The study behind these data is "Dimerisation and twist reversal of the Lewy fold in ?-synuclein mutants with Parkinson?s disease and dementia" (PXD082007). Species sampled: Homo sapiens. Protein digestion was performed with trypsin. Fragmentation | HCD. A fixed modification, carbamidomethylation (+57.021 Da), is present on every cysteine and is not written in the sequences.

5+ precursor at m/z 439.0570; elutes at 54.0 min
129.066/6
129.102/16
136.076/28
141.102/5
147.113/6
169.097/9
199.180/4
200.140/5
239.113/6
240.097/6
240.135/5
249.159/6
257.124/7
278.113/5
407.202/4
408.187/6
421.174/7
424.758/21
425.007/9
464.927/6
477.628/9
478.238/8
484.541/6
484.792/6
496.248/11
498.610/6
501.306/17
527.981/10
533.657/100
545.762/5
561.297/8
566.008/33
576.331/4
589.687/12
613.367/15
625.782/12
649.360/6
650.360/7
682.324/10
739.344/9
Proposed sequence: QQPAAPPAVVRAPAKPRSPPR
Certainty: probable, 90%
PTMs: none
Theoretical neutral mass: 2190.2498 Da
Explained intensity: 56%
Bonds covered: 7 of 20
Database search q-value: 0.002
Protein: Myelin-associated oligodendrocyte basic protein (MOBP, Q13875)
Species: Homo sapiens
Observed mass: 2190.249 Da
Residues the ladder does not order: V9-R21
Fragment annotation: 533.66 is y15+++ | 566.01 is y16+++ | 501.31 is y14+++ | 613.37 is y18+++ | 589.69 is y17+++ | 496.25 is b5 | 477.63 is y13+++ | 169.10 is internal-PA | 478.24 is b5-H2O | 257.12 is b2 | 239.11 is b2-H2O | 240.10 is b2-NH3 | 408.19 is b4-NH3 | 240.14 is internal-PAA | 141.10 is internal-PA-CO | 200.14 is internal-AK | 407.20 is b4-H2O